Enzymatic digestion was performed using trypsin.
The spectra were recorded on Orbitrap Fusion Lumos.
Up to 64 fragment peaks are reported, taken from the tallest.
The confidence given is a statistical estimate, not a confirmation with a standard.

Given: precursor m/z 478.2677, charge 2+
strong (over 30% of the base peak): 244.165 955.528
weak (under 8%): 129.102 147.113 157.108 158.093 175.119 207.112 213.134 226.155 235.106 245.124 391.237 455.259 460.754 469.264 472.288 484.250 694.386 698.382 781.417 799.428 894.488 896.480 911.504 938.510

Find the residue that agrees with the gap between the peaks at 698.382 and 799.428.
Taking the difference yields 101.046, in agreement with threonine (T), residue mass 101.048.

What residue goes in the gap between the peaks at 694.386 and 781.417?
It works out to 87.031, which fits serine (S) (residue mass 87.032).

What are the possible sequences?
RTPEPLSR (0.99)

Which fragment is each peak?
955.528 → p
472.288 → y4
484.250 → b4
698.382 → y6
469.264 → p-H2O++
175.119 → y1
799.428 → y7
781.417 → b7
694.386 → b6
157.108 → y1-H2O
245.124 → y2-NH3
455.259 → y4-NH3
158.093 → y1-NH3

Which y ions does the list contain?
y1, y4, y6 and y7.

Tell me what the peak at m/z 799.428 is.
Assignment for m/z 799.428: y7, i.e. the last 7 residues (TPEPLSR), charge 1+.

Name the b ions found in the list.
b4, b6 and b7.